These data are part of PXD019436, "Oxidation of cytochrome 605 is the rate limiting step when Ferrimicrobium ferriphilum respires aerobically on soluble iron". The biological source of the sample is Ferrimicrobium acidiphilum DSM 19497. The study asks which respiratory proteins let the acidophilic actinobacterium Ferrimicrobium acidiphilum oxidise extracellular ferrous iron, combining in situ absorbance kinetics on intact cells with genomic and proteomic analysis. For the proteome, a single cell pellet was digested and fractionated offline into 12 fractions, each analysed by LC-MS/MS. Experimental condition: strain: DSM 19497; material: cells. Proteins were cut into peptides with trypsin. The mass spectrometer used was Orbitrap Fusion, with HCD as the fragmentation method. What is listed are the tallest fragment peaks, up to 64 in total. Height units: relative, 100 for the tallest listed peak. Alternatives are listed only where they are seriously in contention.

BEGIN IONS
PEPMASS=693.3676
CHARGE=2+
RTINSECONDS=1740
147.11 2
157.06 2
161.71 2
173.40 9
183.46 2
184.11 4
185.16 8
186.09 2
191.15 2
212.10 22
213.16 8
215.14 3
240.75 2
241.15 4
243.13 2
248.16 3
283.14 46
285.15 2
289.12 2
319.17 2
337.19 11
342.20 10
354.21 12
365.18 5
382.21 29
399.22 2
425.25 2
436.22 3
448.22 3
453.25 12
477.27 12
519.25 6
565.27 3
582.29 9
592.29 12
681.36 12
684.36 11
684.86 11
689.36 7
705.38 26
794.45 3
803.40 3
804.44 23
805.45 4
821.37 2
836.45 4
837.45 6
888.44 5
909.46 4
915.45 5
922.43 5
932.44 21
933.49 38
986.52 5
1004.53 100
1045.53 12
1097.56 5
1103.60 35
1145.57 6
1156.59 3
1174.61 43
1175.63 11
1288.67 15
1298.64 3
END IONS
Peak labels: 147.11 [y1] | 248.16 [y2] | 477.27 [y4] | 592.29 [y5] | 705.38 [y6] | 933.49 [y8] | 1004.53 [y9] | 1103.60 [y10] | 1288.67 [y12] | 212.10 [b2] | 283.14 [b3] | 382.21 [b4] | 453.25 [b5] | 582.29 [b6] | 681.36 [b7] | 794.45 [b8] | 909.46 [b9] | 986.52 [y9-H2O] | 365.18 [b4-NH3] | 436.22 [b5-NH3] | 184.11 [a2] | 354.21 [a4] | 684.36 [parent-H2O^2+] | 684.86 [parent-NH3^2+] | 185.16 [internal VI-CO] | 186.09 [internal NA] | 213.16 [internal VI] | 285.15 [internal NAV] | 342.20 [internal EVI]
Proposed peptides:
1. PNAVAEVIDTQTK (confidence 99%)
Mods: none
Molecular formula: C59H100N16O22
Theoretical neutral mass: 1384.7198 Da
Mass error: +0.6 ppm
Intensity explained: 67%
Bonds covered: 11 of 12
From protein: Uncharacterized protein (FEAC_09450, A0A0D8FVC6)
Protein's organism: Ferrimicrobium acidiphilum
Termini: one end was not made by the enzyme